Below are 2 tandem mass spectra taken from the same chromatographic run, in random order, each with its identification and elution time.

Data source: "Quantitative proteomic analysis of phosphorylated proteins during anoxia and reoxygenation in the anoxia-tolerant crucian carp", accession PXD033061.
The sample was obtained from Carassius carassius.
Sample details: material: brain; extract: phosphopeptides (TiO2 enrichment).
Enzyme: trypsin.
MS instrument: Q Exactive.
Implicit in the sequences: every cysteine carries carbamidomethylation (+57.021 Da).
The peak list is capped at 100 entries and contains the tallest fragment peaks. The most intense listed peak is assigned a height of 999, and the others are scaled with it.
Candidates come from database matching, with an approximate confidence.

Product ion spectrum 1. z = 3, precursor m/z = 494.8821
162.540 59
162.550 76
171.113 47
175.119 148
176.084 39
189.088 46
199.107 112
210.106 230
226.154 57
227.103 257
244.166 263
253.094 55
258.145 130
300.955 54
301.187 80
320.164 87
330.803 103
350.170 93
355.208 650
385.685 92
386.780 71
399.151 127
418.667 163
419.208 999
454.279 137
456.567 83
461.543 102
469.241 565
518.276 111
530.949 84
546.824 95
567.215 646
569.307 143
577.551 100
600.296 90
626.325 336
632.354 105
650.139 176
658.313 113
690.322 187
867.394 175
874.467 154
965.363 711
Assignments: 175.119: y1, 419.208: y3, 210.106: y3++, 518.276: y4, 690.322: y6, 258.145: b2, 567.215: b5, 965.363: b9, 355.208: y3-CH4SO, 454.279: y4-CH4SO, 569.307: y5-CH4SO, 626.325: y6-CH4SO, 469.241: b5-H3PO4, 867.394: b9-H3PO4, 199.107: internal PE-CO, 227.103: internal PE, 399.151: internal PEGD
Candidate: KES(ph)AAPEGDVPM(ox)R
Posterior probability: 98%
Eluted at 19.9 min

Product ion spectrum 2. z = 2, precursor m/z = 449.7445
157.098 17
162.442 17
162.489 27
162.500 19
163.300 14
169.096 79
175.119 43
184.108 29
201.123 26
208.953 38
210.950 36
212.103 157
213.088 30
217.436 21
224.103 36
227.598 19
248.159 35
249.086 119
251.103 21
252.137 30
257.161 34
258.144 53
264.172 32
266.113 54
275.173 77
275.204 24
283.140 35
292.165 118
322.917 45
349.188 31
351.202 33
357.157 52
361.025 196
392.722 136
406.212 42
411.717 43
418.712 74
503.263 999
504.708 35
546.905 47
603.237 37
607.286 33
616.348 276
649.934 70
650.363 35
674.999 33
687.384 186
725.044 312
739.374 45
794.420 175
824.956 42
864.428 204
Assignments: 275.173: y2, 406.212: y3, 503.263: y4, 252.137: y4++, 616.348: y5, 687.384: y6, 392.722: y7++, 212.103: b2, 283.140: b3, 257.161: y2-H2O, 258.144: y2-NH3, 266.113: b3-NH3, 607.286: b6-NH3, 184.108: a2, 169.096: internal PA, 357.157: internal PMQ
Candidate: NPAIPMQK
Posterior probability: 99%
Eluted at 26.4 min